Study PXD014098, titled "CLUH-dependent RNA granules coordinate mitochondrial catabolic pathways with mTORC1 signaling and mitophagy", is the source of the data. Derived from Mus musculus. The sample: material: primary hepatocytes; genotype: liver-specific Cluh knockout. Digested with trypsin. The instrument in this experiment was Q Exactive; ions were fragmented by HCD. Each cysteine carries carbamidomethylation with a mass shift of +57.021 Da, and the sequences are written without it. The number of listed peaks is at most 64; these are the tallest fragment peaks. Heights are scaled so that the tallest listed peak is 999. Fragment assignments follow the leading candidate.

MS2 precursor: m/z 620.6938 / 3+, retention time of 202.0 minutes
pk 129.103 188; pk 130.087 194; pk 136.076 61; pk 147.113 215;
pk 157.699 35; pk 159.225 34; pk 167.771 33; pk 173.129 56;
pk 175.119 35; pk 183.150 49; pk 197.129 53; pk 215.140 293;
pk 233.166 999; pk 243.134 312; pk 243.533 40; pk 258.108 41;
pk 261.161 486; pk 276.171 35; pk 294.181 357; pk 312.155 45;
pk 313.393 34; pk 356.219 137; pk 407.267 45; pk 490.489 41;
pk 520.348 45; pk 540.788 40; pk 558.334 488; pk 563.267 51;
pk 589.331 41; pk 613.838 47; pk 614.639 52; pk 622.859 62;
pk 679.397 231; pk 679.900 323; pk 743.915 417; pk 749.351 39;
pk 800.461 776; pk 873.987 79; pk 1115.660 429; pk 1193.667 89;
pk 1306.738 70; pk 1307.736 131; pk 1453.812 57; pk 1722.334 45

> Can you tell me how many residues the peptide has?
The peptide has 15 residues.

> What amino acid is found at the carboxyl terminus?
Lysine [K].

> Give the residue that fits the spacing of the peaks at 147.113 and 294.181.
gap=147.068; residue=phenylalanine (F); residue mass=147.068

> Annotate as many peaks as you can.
{"a2": 233.17, "y13²⁺": 800.46, "y9²⁺": 558.33, "b2": 261.16, "y9": 1115.66, "y12²⁺": 743.92, "y2": 294.18, "y11²⁺+i": 679.90, "internal LE": 243.13, "internal LE-CO": 215.14, "y11²⁺": 679.40, "y1": 147.11, "y1-NH3": 130.09, "y1-H2O": 129.10, "internal LEL": 356.22, "y14²⁺": 873.99, "y10²⁺": 622.86, "b12": 1453.81, "y3": 407.27, "y4": 520.35, "y2-H2O": 276.17}

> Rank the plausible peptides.
LFLELEPQVRDIIFK (prob. 0.99)

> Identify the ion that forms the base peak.
The signal at m/z 233.166 corresponds to a2, namely the first 2 residues (LF), charge 1+, minus CO.

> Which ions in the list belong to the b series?
b2 and b12.

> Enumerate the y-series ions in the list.
y1, y2, y3, y4, y9, y10, y11, y12, y13 and y14.